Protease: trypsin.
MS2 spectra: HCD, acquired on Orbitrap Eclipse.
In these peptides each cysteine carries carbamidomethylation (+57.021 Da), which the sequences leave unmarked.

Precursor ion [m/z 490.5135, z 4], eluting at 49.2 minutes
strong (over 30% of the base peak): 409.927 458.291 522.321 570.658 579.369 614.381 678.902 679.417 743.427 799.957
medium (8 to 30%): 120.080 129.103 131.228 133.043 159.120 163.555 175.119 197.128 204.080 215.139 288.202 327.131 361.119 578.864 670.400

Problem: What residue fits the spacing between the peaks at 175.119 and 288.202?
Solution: The step is 113.083; leucine or isoleucine (L/I) has residue mass 113.084 and matches it.

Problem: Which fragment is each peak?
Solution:
133.043: a1
175.119: y1
204.080: a2
288.202: y2
361.119: b3
409.927: y10^3+
458.291: y7^2+
522.321: y8^2+
578.864: y9^2+
614.381: y10^2+
678.902: y11^2+
743.427: y12^2+
799.957: y13^2+

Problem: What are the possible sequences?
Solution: CAELEEALQKTRIELR 99%

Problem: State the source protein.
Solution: Citron Rho-interacting kinase (CIT, O14578), residues 1272 to 1287.

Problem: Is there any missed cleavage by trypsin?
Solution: 2, after K10 and R12.

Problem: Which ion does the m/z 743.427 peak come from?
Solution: For m/z 743.427, the assignment is y12^2+: the last 12 residues (EEALQKTRIELR), charge 2+.

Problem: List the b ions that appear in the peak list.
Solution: b3.